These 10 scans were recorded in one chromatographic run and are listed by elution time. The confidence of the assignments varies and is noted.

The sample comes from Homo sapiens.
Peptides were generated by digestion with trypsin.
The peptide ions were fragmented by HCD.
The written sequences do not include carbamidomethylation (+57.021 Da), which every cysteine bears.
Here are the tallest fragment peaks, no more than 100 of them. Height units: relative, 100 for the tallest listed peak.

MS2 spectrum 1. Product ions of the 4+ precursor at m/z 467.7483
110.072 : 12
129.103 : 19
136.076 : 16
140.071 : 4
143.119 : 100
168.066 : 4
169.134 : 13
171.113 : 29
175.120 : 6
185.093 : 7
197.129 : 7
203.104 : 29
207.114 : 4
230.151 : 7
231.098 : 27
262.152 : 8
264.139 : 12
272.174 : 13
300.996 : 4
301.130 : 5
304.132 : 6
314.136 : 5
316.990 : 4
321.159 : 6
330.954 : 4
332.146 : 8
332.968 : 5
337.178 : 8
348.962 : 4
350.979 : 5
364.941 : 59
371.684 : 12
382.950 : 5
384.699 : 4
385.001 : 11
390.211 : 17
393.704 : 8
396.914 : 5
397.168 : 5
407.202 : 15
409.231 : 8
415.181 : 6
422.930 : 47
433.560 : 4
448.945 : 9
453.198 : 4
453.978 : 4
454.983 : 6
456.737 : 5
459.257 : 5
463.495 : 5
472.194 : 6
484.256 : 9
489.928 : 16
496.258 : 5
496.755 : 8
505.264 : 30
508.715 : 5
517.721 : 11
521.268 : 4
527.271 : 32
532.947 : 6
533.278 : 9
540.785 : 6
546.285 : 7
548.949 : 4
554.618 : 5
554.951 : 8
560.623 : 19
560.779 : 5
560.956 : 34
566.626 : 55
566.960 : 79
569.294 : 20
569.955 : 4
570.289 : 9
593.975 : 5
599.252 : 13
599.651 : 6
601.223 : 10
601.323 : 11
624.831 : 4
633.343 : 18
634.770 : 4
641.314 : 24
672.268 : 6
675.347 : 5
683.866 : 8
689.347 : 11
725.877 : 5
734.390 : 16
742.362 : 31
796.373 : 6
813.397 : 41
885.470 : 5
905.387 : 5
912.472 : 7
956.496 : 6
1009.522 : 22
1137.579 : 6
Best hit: AVTETTKGAPVATNHQSR
Est. probability: 0.99
Calculated monoisotopic mass: 1866.9548 Da | Source protein: Sialic acid-binding Ig-like lectin 10 (SIGLEC10, Q96LC7) | Stretches of unproven order: none
Labelled peaks:
175.120  y1
262.152  y2
390.211  y3
527.271  y4
264.139  y4²⁺
641.314  y5
321.159  y5²⁺
742.362  y6
371.684  y6²⁺
813.397  y7
407.202  y7²⁺
912.472  y8
456.737  y8²⁺
1009.522  y9
505.264  y9²⁺
337.178  y9³⁺
540.785  y10²⁺
1137.579  y11
569.294  y11²⁺
633.343  y12²⁺
683.866  y13²⁺
734.390  y14²⁺
489.928  y14³⁺
532.947  y15³⁺
566.626  y16³⁺
599.651  y17³⁺
171.113  b2
796.373  y7-NH3
496.258  y9-H2O²⁺
496.755  y9-NH3²⁺
560.779  y11-NH3²⁺
624.831  y12-NH3²⁺
675.347  y13-NH3²⁺
725.877  y14-NH3²⁺
143.119  a2
463.495  parent-NH3⁴⁺
169.134  int. PV-CO
185.093  int. TT-H2O
197.129  int. PV
203.104  int. TT
230.151  int. TK
231.098  int. TE
314.136  int. TET-H2O
332.146  int. TET
110.072  immonium H
533.278  y15³⁺ isotope
566.960  y16³⁺ isotope

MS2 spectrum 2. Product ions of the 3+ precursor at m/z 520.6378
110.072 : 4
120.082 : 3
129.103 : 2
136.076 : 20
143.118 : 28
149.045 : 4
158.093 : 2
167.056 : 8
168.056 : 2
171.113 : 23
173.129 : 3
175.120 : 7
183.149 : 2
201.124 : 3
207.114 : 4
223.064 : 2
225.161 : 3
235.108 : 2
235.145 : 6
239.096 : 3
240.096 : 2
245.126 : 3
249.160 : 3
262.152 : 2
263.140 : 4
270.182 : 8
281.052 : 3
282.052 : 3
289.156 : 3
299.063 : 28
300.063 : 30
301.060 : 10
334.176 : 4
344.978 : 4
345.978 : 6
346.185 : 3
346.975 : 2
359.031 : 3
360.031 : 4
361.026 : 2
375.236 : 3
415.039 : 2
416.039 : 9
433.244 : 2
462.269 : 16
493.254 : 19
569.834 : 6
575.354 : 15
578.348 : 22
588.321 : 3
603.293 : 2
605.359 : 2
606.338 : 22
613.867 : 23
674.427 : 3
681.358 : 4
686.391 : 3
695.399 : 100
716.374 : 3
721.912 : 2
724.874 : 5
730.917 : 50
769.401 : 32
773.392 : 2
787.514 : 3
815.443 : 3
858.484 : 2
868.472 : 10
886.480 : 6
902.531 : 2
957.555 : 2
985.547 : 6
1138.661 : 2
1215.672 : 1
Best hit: VAYAPRDLVISISR
Est. probability: 0.99
Calculated monoisotopic mass: 1558.8831 Da | Source protein: Sialic acid-binding Ig-like lectin 10 (SIGLEC10, Q96LC7) | Stretches of unproven order: P5-R6
Labelled peaks:
175.120  y1
262.152  y2
375.236  y3
462.269  y4
575.354  y5
674.427  y6
902.531  y8
578.348  y10²⁺
613.867  y11²⁺
695.399  y12²⁺
730.917  y13²⁺
171.113  b2
334.176  b3
773.392  b7
886.480  b8
985.547  b9
158.093  y1-NH3
245.126  y2-NH3
1138.661  y10-NH3
569.834  y10-NH3²⁺
605.359  y11-NH3²⁺
686.391  y12-H2O²⁺
721.912  y13-H2O²⁺
868.472  b8-H2O
143.118  a2
858.484  a8
957.555  a9
173.129  int. IS-CO
201.124  int. IS
207.114  int. AY-CO
235.108  int. AY
136.076  immonium Y

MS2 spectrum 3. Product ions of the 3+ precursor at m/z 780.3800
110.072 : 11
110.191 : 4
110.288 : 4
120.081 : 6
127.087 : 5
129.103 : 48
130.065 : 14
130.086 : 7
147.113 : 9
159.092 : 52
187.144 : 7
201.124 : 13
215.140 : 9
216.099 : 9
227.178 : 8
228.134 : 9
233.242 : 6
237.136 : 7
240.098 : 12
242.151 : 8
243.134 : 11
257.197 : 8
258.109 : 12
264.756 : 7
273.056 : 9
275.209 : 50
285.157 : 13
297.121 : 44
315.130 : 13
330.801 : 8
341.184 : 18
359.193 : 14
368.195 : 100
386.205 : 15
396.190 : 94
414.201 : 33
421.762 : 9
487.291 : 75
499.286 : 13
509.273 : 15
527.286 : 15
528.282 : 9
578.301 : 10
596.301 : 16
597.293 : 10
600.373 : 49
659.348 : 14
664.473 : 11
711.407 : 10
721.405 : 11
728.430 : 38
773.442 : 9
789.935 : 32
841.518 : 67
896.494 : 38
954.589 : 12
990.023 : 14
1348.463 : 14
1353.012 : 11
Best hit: CEAWN(deam)VHGAQSGSILQLPDKK
Est. probability: 0.65
Runners-up: CEAWNVHGAQSGSILQLPDKK as its M+1 isotope, probability 0.25
Source protein: Sialic acid-binding Ig-like lectin 10 (SIGLEC10, Q96LC7)
Labelled peaks (best match):
147.113  y1
275.209  y2
487.291  y4
600.373  y5
728.430  y6
841.518  y7
721.405  y14²⁺
789.935  y15²⁺
990.023  y18²⁺
129.103  y1-H2O
130.086  y1-NH3
257.197  y2-H2O
711.407  y6-NH3
341.184  int. PDK
110.072  immonium H
159.092  immonium W

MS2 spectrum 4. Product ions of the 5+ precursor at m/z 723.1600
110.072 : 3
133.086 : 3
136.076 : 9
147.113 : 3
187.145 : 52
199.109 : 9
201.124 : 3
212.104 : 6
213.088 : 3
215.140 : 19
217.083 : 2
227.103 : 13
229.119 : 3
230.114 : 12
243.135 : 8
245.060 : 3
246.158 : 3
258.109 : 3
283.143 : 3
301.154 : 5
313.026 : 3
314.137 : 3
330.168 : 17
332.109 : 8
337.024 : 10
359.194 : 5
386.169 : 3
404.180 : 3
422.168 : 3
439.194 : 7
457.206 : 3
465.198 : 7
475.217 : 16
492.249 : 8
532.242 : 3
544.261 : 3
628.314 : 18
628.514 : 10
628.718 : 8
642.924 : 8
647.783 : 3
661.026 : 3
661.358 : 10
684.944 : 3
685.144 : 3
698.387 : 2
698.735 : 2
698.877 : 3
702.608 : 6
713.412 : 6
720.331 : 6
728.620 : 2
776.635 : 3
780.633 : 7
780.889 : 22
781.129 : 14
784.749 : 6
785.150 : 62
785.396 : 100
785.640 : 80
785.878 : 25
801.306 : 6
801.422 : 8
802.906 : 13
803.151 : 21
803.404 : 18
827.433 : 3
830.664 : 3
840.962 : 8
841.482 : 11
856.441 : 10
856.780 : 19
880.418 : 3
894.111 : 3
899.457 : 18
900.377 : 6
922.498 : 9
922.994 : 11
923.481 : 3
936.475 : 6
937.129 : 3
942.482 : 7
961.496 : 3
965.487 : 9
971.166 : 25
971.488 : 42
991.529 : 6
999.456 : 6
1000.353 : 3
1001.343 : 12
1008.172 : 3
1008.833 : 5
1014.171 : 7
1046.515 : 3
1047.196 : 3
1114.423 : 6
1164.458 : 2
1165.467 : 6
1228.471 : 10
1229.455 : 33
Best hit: SSTQAPESQESQEELHYATLNFPGVRPRPEAR
Est. probability: 0.90
Calculated monoisotopic mass: 3610.7401 Da | Source protein: Sialic acid-binding Ig-like lectin 10 (SIGLEC10, Q96LC7) | Stretches of unproven order: S1-Q4, S8-Q9, E13-L15, A18-L20, N21-E30, A31-R32
Labelled peaks:
246.158  y2
698.387  y12²⁺
840.962  y15²⁺
922.498  y16²⁺
661.026  y17³⁺
784.749  y20³⁺
827.433  y21³⁺
856.441  y22³⁺
899.457  y23³⁺
971.166  y25³⁺
1014.171  y26³⁺
1046.515  y27³⁺
404.180  b4
475.217  b5
258.109  b3-H2O
386.169  b4-H2O
457.206  b5-H2O
110.072  immonium H
136.076  immonium Y
856.780  y22³⁺ isotope
922.994  y16²⁺ isotope

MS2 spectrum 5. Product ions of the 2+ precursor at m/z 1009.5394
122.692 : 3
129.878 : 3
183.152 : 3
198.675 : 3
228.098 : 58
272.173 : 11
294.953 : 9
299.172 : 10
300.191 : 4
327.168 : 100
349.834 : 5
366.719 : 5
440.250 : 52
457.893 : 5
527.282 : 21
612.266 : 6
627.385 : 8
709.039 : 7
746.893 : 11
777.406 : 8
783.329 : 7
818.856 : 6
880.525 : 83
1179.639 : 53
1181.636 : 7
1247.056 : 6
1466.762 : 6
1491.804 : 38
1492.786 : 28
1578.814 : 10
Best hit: (ac)-GQVLSPSQPSDPGVLELPR
Est. probability: 0.90
Calculated monoisotopic mass: 2017.0480 Da | Source protein: Sialic acid-binding Ig-like lectin 10 (SIGLEC10, Q96LC7) | Stretches of unproven order: G1-Q2, P6-Q8, P9-D11, P12-V14, L15-L17, P18-R19
Labelled peaks:
272.173  y2
627.385  y5
880.525  y8
1179.639  y11
1578.814  y15
228.098  b2
327.168  b3
440.250  b4
527.282  b5
299.172  a3
300.191  int. VLS
612.266  int. PSQPSD

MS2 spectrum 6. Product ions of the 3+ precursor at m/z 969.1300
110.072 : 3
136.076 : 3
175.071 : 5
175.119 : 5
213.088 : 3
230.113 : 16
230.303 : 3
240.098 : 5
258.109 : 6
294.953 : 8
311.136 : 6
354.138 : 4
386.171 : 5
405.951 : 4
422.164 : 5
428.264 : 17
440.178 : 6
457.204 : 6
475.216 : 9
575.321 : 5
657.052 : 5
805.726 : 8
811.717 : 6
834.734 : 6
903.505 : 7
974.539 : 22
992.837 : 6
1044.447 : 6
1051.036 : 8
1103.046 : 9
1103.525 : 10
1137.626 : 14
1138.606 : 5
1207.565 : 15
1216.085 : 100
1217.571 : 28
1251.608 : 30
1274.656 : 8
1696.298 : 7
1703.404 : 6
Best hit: SSTQAPESQESQEELHYATLNFPGVR
Est. probability: 0.90
Calculated monoisotopic mass: 2904.3526 Da | Source protein: Sialic acid-binding Ig-like lectin 10 (SIGLEC10, Q96LC7) | Stretches of unproven order: T3-Q4, P6-E7, S8-L15, T19-N21, P23-V25
Labelled peaks:
175.119  y1
428.264  y4
575.321  y5
903.505  y8
974.539  y9
1137.626  y10
1274.656  y11
1103.046  y19²⁺
1216.085  y21²⁺
1251.608  y22²⁺
175.071  b2
475.216  b5
1207.565  y21-NH3²⁺
258.109  b3-H2O
386.171  b4-H2O
457.204  b5-H2O
230.113  int. TQ
110.072  immonium H
136.076  immonium Y

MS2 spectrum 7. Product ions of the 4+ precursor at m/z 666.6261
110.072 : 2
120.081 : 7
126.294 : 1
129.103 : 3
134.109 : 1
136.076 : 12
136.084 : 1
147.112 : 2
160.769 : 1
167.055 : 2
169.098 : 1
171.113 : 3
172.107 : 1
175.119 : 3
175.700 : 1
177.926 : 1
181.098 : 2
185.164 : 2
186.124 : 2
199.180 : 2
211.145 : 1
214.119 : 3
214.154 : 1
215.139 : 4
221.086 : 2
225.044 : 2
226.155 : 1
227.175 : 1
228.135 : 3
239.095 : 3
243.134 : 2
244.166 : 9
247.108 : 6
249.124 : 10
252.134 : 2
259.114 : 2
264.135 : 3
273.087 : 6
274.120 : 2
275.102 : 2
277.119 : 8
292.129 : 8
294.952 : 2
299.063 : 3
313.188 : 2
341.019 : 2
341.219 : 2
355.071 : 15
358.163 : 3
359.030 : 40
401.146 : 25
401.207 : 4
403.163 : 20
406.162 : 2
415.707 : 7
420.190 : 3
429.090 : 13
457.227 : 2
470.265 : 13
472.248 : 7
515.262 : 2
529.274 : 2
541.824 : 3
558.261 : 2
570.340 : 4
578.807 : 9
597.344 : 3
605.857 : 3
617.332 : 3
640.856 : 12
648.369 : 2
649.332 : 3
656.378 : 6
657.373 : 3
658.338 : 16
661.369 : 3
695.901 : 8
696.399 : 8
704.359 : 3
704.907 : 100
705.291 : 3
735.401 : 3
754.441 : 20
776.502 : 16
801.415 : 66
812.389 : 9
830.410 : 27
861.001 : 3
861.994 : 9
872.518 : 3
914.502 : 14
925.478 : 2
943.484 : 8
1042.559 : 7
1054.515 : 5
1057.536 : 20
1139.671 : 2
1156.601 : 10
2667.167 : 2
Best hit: HSTILDYINVVPTAGPLAQKRNQK
Est. probability: 0.90
Calculated monoisotopic mass: 2662.4555 Da | Source protein: Sialic acid-binding Ig-like lectin 10 (SIGLEC10, Q96LC7) | Stretches of unproven order: H1-Y7, P16-L17, A18-Q23
Labelled peaks:
147.112  y1
872.518  y7
541.824  y9²⁺
1139.671  y10
570.340  y10²⁺
605.857  y11²⁺
656.378  y12²⁺
704.907  y13²⁺
470.265  y13³⁺
754.441  y14²⁺
861.001  y16²⁺
830.410  b7
415.707  b7²⁺
943.484  b8
472.248  b8²⁺
1057.536  b9
529.274  b9²⁺
1156.601  b10
578.807  b10²⁺
129.103  y1-H2O
597.344  y11-NH3²⁺
695.901  y13-H2O²⁺
696.399  y13-NH3²⁺
649.332  b6-H2O
812.389  b7-H2O
925.478  b8-H2O
186.124  int. NV-CO
199.180  int. IL-CO
211.145  int. PL
214.119  int. NV
215.139  int. TI
227.175  int. IL
228.135  int. IN
313.188  int. NVV
110.072  immonium H
136.076  immonium Y
Probably co-isolated: QYQLPSFPEPK/2 at m/z 667.35, with y2 244.166, b2 292.129, b3 420.190, y5 617.332, y6 704.359, y7 801.415, y8 914.502, y9 1042.559

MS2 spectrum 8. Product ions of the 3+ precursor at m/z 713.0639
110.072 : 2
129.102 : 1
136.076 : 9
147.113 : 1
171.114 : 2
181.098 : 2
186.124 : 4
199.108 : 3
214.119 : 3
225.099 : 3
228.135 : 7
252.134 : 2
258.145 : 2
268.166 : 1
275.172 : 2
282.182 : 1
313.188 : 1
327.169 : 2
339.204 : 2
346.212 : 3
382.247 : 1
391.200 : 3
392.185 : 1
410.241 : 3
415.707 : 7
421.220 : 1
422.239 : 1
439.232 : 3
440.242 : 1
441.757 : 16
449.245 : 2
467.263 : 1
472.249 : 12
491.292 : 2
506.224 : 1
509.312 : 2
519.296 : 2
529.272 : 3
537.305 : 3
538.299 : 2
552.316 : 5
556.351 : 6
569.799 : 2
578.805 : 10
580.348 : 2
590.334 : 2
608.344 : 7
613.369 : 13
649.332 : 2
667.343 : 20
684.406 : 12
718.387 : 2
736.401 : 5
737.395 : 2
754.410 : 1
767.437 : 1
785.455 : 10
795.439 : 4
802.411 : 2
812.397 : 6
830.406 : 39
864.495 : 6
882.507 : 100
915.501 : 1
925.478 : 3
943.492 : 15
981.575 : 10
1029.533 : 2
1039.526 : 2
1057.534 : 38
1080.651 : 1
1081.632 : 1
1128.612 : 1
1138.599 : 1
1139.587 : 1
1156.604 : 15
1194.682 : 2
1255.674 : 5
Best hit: HSTILDYINVVPTAGPLAQK
Est. probability: 0.99
Calculated monoisotopic mass: 2136.1579 Da | Source protein: Sialic acid-binding Ig-like lectin 10 (SIGLEC10, Q96LC7) | Stretches of unproven order: H1-S2, T3-I4, P16-L17
Labelled peaks:
147.113  y1
275.172  y2
346.212  y3
556.351  y5
613.369  y6
684.406  y7
785.455  y8
882.507  y9
441.757  y9²⁺
981.575  y10
491.292  y10²⁺
1080.651  y11
1194.682  y12
225.099  b2
439.232  b4
552.316  b5
667.343  b6
830.406  b7
415.707  b7²⁺
943.492  b8
472.249  b8²⁺
1057.534  b9
529.272  b9²⁺
1156.604  b10
578.805  b10²⁺
1255.674  b11
129.102  y1-H2O
258.145  y2-NH3
767.437  y8-H2O
864.495  y9-H2O
421.220  b4-H2O
649.332  b6-H2O
812.397  b7-H2O
925.478  b8-H2O
1039.526  b9-H2O
1138.599  b10-H2O
1139.587  b10-NH3
569.799  b10-H2O²⁺
718.387  b13-H2O²⁺
802.411  a7
915.501  a8
1029.533  a9
1128.612  a10
171.114  int. PT-CO
181.098  int. PT-H2O
186.124  int. NV-CO
199.108  int. PT
214.119  int. NV
228.135  int. IN
268.166  int. GPL
282.182  int. PLA
313.188  int. NVV
327.169  int. PTAG
339.204  int. AGPL
391.200  int. YIN
392.185  int. LDY
410.241  int. NVVP
506.224  int. DYIN
537.305  int. PTAGPL
110.072  immonium H
136.076  immonium Y

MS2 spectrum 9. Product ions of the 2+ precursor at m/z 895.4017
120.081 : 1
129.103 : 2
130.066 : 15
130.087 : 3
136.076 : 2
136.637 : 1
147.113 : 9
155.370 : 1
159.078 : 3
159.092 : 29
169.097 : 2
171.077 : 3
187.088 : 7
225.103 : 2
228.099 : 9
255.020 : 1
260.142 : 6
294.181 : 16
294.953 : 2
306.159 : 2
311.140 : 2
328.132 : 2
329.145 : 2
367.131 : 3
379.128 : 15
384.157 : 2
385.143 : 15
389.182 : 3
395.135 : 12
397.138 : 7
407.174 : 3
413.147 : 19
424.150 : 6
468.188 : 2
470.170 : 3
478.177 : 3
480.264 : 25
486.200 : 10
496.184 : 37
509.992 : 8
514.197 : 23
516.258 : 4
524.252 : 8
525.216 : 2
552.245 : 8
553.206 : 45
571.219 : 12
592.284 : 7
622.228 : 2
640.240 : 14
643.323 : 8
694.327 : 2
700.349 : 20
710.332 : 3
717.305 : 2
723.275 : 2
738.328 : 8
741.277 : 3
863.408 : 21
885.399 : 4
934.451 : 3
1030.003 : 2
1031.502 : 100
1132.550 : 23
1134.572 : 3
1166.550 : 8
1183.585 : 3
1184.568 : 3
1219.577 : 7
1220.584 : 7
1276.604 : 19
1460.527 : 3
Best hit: (pyro)-QDWTGSTPAYGYWFK
Est. probability: 0.99
Calculated monoisotopic mass: 1788.7784 Da | Source protein: Sialic acid-binding Ig-like lectin 10 (SIGLEC10, Q96LC7) | Stretches of unproven order: Q1-W3
Labelled peaks:
147.113  y1
294.181  y2
480.264  y3
643.323  y4
700.349  y5
863.408  y6
934.451  y7
1031.502  y8
516.258  y8²⁺
1132.550  y9
1219.577  y10
1276.604  y11
413.147  b3
514.197  b4
571.219  b5
129.103  y1-H2O
130.087  y1-NH3
395.135  b3-H2O
496.184  b4-H2O
553.206  b5-H2O
640.240  b6-H2O
741.277  b7-H2O
486.200  a4
159.078  int. TG
169.097  int. PA
384.157  int. YGY
389.182  int. PAYG
407.174  int. GYW
552.245  int. PAYGY
738.328  int. PAYGYW
120.081  immonium F
136.076  immonium Y
159.092  immonium W
1220.584  y10 isotope

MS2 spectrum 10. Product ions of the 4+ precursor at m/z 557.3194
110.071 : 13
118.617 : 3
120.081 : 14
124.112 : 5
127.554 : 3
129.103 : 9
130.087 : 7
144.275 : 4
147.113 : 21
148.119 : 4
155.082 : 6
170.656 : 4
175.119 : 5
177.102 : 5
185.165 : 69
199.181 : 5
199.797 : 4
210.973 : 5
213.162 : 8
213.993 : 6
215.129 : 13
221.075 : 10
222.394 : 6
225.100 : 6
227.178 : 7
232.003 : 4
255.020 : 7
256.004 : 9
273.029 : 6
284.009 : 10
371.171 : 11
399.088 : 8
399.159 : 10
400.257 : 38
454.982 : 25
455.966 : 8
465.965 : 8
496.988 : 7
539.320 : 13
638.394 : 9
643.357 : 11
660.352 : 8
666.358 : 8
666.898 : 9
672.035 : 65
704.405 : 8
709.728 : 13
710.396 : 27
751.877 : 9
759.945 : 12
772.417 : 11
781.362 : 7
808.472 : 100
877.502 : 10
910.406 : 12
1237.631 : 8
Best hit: VLSSSHPWGPRPLGLELPGVK
Est. probability: 0.90
Calculated monoisotopic mass: 2225.2321 Da | Source protein: Sialic acid-binding Ig-like lectin 10 (SIGLEC10, Q96LC7) | Stretches of unproven order: S3-H6, P10-L17, P18-V20
Labelled peaks:
147.113  y1
400.257  y4
638.394  y12²⁺
666.898  y13²⁺
759.945  y14²⁺
808.472  y15²⁺
539.320  y15³⁺
672.035  y19³⁺
709.728  y20³⁺
213.162  b2
129.103  y1-H2O
130.087  y1-NH3
185.165  a2
155.082  int. GP
225.100  int. SH
110.071  immonium H